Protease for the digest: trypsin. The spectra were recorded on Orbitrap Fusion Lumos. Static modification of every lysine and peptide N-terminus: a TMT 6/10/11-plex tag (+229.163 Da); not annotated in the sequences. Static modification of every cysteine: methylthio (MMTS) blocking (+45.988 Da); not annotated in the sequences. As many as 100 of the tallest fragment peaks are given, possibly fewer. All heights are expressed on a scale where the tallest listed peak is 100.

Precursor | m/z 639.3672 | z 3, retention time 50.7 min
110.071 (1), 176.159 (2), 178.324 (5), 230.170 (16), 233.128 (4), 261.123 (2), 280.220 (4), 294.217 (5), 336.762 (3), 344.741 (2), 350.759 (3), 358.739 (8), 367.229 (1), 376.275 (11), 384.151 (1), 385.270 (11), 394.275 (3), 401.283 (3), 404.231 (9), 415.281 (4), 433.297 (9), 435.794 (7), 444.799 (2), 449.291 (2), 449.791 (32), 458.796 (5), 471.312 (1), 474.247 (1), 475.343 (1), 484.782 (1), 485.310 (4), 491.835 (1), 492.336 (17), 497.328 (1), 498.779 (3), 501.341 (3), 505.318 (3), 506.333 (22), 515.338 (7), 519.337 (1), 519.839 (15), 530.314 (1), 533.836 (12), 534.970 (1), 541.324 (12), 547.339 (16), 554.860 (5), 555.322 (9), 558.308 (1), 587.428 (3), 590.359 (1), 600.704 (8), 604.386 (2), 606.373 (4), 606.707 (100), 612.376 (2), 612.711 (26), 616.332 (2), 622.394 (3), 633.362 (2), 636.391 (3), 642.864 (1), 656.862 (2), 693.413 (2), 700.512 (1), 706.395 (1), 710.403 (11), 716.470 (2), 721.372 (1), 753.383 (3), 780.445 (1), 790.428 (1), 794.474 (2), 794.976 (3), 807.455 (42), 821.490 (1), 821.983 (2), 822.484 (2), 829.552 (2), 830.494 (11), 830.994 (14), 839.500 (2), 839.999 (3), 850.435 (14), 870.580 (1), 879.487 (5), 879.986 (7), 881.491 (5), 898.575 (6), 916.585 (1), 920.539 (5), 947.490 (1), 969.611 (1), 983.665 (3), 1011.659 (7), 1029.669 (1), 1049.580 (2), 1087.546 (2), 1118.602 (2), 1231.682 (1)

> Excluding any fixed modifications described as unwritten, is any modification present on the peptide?
Yes, this peptide has phosphorylation on S3.

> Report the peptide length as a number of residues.
Its length is 10 residues.

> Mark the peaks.
230.170 intact tag, 233.128 int PY-CO, 261.123 int PY, 294.217 b1(2+), 350.759 b2(2+), 376.275 y1, 385.270 b3-H3PO4(2+), 404.231 y5(2+), 433.297 y2, 449.791 b4-H3PO4(2+), 498.779 b4(2+), 506.333 b5-H3PO4(2+), 530.314 y3-NH3, 547.339 y3, 554.860 b6-H3PO4(2+), 555.322 b5(2+), 587.428 b1, 606.707 parent-H3PO4(3+), 633.362 parent-H2O(3+), 636.391 b7-H3PO4(2+), 693.413 b8-H3PO4(2+), 700.512 b2, 710.403 y4, 790.428 y5-NH3, 807.455 y5, 898.575 b4-H3PO4, 920.539 y6, 1011.659 b5-H3PO4, 1049.580 y7, 1118.602 y8-H3PO4, 1231.682 y9-H3PO4

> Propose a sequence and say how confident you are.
{"KLS[+79.9663]ELPYNGK": "99%"}

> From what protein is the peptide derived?
Chloride channel protein 1 (Clcn1, Q64347), residues 680 to 689.

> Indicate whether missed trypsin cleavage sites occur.
1 found, after K1.

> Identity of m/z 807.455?
The ion y5 gives the peak at m/z 807.455; it corresponds to the last 5 residues (PYNGK), charge 1+.